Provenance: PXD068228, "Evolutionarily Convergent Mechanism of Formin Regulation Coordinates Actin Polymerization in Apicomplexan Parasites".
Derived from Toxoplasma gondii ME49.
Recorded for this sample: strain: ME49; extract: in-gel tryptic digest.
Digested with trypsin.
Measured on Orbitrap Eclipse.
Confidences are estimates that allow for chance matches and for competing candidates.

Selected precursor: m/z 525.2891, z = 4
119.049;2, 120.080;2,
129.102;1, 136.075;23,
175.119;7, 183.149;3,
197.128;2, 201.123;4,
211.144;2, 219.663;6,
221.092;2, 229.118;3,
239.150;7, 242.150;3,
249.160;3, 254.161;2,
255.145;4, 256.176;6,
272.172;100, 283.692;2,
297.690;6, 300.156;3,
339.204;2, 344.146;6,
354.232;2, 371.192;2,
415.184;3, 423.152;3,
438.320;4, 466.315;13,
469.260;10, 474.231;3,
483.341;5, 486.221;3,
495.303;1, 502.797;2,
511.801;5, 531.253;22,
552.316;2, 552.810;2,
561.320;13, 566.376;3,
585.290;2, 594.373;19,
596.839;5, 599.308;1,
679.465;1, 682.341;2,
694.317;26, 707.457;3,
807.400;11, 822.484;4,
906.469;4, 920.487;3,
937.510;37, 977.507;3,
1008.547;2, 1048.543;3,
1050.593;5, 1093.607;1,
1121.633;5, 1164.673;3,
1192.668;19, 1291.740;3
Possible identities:
- VRPIQLDDIAAVLYGSDPR - confident
Modified residues: none | Elemental formula: C93H152N26O29 | Monoisotopic mass: 2097.1219 Da | Intensity explained: 92% | Bonds covered: 15 of 18 | Order taken from the database: V1-R2, P3-I4, S16-D17
Matched peaks:
* 175.119 = y1
* 272.172 = y2
* 474.231 = y4
* 531.253 = y5
* 694.317 = y6
* 807.400 = y7
* 906.469 = y8
* 977.507 = y9
* 1048.543 = y10
* 256.176 = b2
* 466.315 = b4
* 594.373 = b5
* 297.690 = b5++
* 707.457 = b6
* 354.232 = b6++
* 822.484 = b7
* 937.510 = b8
* 469.260 = b8++
* 1050.593 = b9
* 1121.633 = b10
* 561.320 = b10++
* 1192.668 = b11
* 596.839 = b11++
* 1291.740 = b12
* 254.161 = y2-H2O
* 255.145 = y2-NH3
* 239.150 = b2-NH3
* 120.080 = b2-NH3++
* 920.487 = b8-NH3
* 552.316 = b10-H2O++
* 552.810 = b10-NH3++
* 438.320 = a4
* 566.376 = a5
* 679.465 = a6
* 1164.673 = a11
* 183.149 = int. PI-CO
* 201.123 = int. LD-CO
* 211.144 = int. PI
* 221.092 = int. YG
* 229.118 = int. LD
* 242.150 = int. IQ
* 300.156 = int. DIA
* 339.204 = int. PIQ
* 344.146 = int. LDD
* 371.192 = int. DIAA
* 415.184 = int. DDIA
* 423.152 = int. YGSD
* 495.303 = int. RPIQ
* 682.341 = int. PIQLDD
* 136.075 = imm Y